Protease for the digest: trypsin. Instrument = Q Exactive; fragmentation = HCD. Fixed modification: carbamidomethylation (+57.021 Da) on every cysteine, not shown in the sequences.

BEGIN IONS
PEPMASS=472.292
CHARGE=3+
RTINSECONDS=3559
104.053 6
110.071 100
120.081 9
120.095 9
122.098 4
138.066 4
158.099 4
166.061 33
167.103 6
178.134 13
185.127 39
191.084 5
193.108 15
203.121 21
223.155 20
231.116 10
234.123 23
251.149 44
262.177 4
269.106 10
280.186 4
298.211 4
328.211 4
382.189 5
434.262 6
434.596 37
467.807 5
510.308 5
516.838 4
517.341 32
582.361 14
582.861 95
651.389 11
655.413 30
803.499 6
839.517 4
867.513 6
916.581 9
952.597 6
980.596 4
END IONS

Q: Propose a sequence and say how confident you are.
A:
  LHMVLR[Label:13C(6)15N(4)]PFLLR[Label:13C(6)15N(4)]: 0.99

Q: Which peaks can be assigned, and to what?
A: 104.053 (Imm-M), 110.071 (Imm-H), 120.081 (Imm-F), 185.127 (y(1)), 203.121 (MV-CO internal), 223.155 (a(2)), 231.116 (MV internal), 251.149 (b(2)), 269.106 (HM internal), 298.211 (y(2)), 328.211 (y(5)(2+)), 382.189 (b(3)), 434.596 (y(10)(3+)), 467.807 (y(7)(2+)), 510.308 (MVLR[Label:13C(6)15N(4)] internal), 517.341 (y(8)(2+)), 582.861 (y(9)(2+)), 651.389 (y(10)(2+)), 655.413 (y(5))